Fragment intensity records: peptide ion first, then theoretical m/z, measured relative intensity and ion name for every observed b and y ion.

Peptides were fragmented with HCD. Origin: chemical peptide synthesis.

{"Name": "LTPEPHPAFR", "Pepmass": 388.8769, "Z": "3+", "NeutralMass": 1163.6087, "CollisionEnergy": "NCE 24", "peakList": [[175.12, 2, "y1"], [215.14, 32, "b2"], [245.64, 21, "y4²⁺"], [314.17, 13, "y5²⁺"], [322.19, 2, "y2"], [362.70, 100, "y6²⁺"], [393.22, 4, "y3"], [427.22, 4, "y7²⁺"], [475.75, 61, "y8²⁺"], [490.28, 74, "y4"], [526.27, 10, "y9²⁺"], [627.34, 6, "y5"], [724.39, 57, "y6"], [853.43, 4, "y7"]]}

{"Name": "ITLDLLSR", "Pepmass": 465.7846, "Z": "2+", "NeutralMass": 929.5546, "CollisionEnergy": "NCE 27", "peakList": [[175.12, 3, "y1"], [215.14, 52, "b2"], [244.66, 1, "y4²⁺"], [262.15, 8, "y2"], [328.22, 1, "b3"], [358.72, 4, "y6²⁺"], [375.24, 13, "y3"], [409.24, 3, "y7²⁺"], [443.25, 5, "b4"], [488.32, 27, "y4"], [556.33, 1, "b5"], [603.35, 48, "y5"], [669.42, 1, "b6"], [716.43, 100, "y6"], [756.45, 1, "b7"], [817.48, 51, "y7"]]}

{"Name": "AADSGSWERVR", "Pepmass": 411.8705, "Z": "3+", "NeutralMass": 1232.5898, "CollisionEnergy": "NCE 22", "peakList": [[143.08, 12, "b2"], [175.12, 1, "y1"], [215.65, 1, "y3²⁺"], [258.11, 2, "b3"], [280.17, 1, "y4²⁺"], [345.14, 1, "b4"], [373.21, 1, "y5²⁺"], [416.72, 1, "y6²⁺"], [430.29, 1, "y3"], [445.24, 6, "y7²⁺"], [488.75, 23, "y8²⁺"], [546.27, 100, "y9²⁺"], [581.78, 26, "y10²⁺"]]}

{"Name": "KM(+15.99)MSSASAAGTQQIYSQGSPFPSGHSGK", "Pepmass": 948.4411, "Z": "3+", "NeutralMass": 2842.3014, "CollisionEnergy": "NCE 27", "peakList": [[204.13, 15, "y2"], [457.23, 22, "y9²⁺"], [648.29, 71, "b13²⁺"], [669.33, 83, "y7"], [704.83, 35, "b14²⁺"], [786.36, 19, "b15²⁺"], [810.35, 40, "b8"], [829.88, 19, "b16²⁺"], [881.39, 31, "b9"], [913.45, 100, "y9"], [1000.48, 21, "y10"], [1039.45, 37, "b11"], [1057.51, 84, "y11"], [1185.56, 18, "y12"], [1272.60, 39, "y13"], [1295.57, 19, "b13"], [1320.59, 18, "b26²⁺"], [1408.66, 36, "b14"], [1435.66, 46, "y14"]]}